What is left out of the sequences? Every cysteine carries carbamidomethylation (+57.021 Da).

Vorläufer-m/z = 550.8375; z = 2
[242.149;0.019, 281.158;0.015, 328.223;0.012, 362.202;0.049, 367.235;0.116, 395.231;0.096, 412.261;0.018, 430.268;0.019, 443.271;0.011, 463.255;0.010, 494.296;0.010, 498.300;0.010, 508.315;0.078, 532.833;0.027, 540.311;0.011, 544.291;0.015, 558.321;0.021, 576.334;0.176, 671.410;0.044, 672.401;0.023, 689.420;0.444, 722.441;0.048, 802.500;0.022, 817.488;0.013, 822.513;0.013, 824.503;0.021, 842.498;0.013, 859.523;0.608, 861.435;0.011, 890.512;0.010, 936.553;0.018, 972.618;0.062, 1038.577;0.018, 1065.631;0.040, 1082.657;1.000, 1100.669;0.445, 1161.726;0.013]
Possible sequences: {"QIGIIK[hydroxyisobutyryl]TNK": "strong, 90%"}
Theoretical neutral mass: 1099.6601 Da
Backbone bonds with an ion: 6 of 8
Observed mass: 1099.660 Da
Order taken from the database: T7-K9
Peak annotations: 362.202 = y3 +TNK; 576.334 = y4 +K[hydroxyisobutyryl]; 689.420 = y5 +I; 802.500 = y6 +I; 859.523 = y7 +G; 430.268 = y7²⁺; 972.618 = y8 +I; 242.149 = b2 +QI; 412.261 = b4 +GI; 558.321 = y4-H2O; 671.410 = y5-H2O; 672.401 = y5-NH3; 842.498 = y7-NH3; 281.158 = b3-H2O; 395.231 = b4-NH3; 508.315 = b5-NH3; 722.441 = b6-NH3; 822.513 = b7-H2O; 936.553 = b8-H2O; 1100.669 = parent; 328.223 = internal-IK[hydroxyisobutyryl]

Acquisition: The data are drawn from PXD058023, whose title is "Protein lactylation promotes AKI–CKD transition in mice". The sample material stems from Mus musculus. Sample details: material: kidney. Enzyme: trypsin. The instrument in this experiment was timsTOF Pro. Processing: isotope clusters collapsed and converted to charge 1; other peaks left as measured.